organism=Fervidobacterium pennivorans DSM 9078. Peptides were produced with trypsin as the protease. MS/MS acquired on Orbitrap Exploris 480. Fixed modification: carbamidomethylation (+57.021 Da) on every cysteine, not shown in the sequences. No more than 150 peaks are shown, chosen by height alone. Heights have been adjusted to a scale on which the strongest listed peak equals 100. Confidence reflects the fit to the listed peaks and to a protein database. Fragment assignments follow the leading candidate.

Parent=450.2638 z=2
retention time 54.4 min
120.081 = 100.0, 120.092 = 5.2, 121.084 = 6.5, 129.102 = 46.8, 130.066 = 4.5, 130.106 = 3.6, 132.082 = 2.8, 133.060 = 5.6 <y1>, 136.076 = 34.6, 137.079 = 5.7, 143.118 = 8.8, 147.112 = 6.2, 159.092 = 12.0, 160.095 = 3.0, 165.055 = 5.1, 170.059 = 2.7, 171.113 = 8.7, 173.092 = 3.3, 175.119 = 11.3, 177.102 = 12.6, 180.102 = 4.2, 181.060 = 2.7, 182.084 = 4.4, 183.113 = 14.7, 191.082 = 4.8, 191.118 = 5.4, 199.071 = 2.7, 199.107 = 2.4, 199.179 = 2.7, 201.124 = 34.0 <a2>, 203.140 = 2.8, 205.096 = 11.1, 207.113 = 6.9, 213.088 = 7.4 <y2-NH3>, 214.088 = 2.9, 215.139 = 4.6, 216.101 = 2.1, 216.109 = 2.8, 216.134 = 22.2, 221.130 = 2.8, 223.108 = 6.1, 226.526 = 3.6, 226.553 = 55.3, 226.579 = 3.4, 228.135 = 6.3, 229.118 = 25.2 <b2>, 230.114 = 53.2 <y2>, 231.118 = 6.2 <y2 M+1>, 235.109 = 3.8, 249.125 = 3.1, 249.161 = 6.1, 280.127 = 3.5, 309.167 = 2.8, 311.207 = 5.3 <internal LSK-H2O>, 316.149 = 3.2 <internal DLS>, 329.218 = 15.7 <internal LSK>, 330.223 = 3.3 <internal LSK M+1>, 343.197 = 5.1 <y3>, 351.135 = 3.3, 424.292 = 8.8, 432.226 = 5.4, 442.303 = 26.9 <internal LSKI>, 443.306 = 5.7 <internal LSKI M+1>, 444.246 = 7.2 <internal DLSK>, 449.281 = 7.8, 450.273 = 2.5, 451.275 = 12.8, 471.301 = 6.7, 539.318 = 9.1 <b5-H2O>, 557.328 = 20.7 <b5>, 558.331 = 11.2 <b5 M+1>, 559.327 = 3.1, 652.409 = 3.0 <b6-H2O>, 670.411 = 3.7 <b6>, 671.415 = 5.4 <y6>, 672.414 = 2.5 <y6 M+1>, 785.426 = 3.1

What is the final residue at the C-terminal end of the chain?
N, that is, asparagine.

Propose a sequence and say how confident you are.
LDLSKIPN
Posterior probability: 0.98

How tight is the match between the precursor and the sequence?
The theoretical value, m/z 450.2635, yields a relative error of +0.7 ppm.

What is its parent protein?
Spermidine/putrescine-binding periplasmic protein (Ferpe_1698, H9UE12), residues 98 to 105.

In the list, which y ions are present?
y1, y2, y3 and y6.